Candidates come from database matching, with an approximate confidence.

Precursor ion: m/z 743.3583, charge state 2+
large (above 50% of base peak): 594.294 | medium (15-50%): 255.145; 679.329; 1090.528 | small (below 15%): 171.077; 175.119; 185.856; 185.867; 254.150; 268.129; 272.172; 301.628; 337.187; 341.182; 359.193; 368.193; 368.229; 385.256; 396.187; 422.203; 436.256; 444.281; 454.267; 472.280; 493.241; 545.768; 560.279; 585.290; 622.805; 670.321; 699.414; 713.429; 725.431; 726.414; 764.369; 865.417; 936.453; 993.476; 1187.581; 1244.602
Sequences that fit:
#1 GAP[Oxidation]GPPGATGFP[Oxidation]GASGR: more likely than not
Neutral mass: 1484.702 Da
Explained peaks:
171.077 → int(P[Oxidation]G)
175.119 → y1
268.129 → int(P[Oxidation]GP)
368.193 → a5
396.187 → b5
422.203 → int(P[Oxidation]GPPG)
493.241 → b6
545.768 → y12^2
560.279 → y6
585.290 → y13-H2O^2
594.294 → y13^2
622.805 → y14^2
670.321 → y15-H2O^2
679.329 → y15^2
764.369 → y8
865.417 → y9
936.453 → y10
993.476 → y11
1090.528 → y12
1187.581 → y13
1244.602 → y14

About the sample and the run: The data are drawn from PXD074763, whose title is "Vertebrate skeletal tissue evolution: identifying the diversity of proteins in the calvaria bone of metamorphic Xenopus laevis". The sample comes from Xenopus laevis. The protease used was trypsin. Measured on Q Exactive HF-X (HCD).